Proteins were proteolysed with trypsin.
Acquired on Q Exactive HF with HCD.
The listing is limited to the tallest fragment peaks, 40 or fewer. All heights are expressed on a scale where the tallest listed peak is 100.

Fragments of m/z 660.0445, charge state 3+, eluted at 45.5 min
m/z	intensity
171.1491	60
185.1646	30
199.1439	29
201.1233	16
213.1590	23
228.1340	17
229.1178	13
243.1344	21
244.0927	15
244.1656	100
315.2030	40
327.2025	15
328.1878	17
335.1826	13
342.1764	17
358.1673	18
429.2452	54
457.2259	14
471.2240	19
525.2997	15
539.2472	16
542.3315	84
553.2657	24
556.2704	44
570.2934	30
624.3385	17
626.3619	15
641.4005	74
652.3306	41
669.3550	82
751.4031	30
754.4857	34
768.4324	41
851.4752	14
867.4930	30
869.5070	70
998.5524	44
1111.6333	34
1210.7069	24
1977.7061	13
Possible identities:
#1 VVENNIVVLEDLVLNAPK 99%
Modified residues: none; Precursor mass error: -1.5 ppm; Cleavages seen: 14 of 17; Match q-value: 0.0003
Ion assignments: 244.1656 -> y2 | 315.2030 -> y3 | 429.2452 -> y4 | 542.3315 -> y5 | 641.4005 -> y6 | 754.4857 -> y7 | 869.5070 -> y8 | 998.5524 -> y9 | 1111.6333 -> y10 | 1210.7069 -> y11 | 199.1439 -> b2 | 328.1878 -> b3 | 556.2704 -> b5 | 669.3550 -> b6 | 768.4324 -> b7 | 867.4930 -> b8 | 525.2997 -> y5-17 | 539.2472 -> b5-17 | 652.3306 -> b6-17 | 751.4031 -> b7-17 | 171.1491 -> a2 | 185.1646 -> internal IV-28 | 201.1233 -> internal VE-28 | 213.1590 -> internal IV | 228.1340 -> internal NI | 229.1178 -> internal VE | 243.1344 -> internal LE | 244.0927 -> internal EN | 327.2025 -> internal NIV | 342.1764 -> internal NNI | 457.2259 -> internal VLED